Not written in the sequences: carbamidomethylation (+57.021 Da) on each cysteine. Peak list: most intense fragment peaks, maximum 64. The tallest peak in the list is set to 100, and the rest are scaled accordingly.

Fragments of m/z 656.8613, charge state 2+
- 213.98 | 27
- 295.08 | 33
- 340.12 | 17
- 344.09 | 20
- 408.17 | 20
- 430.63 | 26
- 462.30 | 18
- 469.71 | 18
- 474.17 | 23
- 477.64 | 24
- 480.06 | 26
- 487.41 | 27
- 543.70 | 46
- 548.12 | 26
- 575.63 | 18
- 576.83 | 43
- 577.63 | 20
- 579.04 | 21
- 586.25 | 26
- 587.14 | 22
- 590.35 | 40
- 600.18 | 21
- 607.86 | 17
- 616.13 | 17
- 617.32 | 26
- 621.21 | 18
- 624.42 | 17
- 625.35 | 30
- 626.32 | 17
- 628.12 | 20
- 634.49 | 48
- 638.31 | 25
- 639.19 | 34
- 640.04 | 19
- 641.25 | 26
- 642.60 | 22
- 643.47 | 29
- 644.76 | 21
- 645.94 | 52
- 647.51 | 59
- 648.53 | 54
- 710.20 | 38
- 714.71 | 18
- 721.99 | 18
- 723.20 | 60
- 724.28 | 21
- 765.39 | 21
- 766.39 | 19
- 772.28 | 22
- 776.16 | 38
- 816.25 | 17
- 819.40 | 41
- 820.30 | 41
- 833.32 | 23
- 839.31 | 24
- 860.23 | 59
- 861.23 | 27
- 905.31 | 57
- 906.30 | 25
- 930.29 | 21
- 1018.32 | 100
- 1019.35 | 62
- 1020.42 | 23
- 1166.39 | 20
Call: LLLLHGADMMAK
Probability correct: 0.99
PTMs: none
Elemental formula: C58H101N15O15S2
Explained intensity: 21%
Cleavages seen: 6 of 11
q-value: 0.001
Stretches of unproven order: G6-D8, M9-A11
Annotation: 340.12 b3 | 430.63 y8(2+) | 480.06 y4 | 487.41 y9(2+) | 543.70 y10(2+) | 590.35 b5 | 723.20 y7 | 724.28 y7 13C | 833.32 b8 | 860.23 y8 | 861.23 y8 13C | 1166.39 b11

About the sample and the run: Protein digestion was performed with trypsin. Method used for fragmentation: CID. The fragment scans are low resolution (about ±0.5 m/z).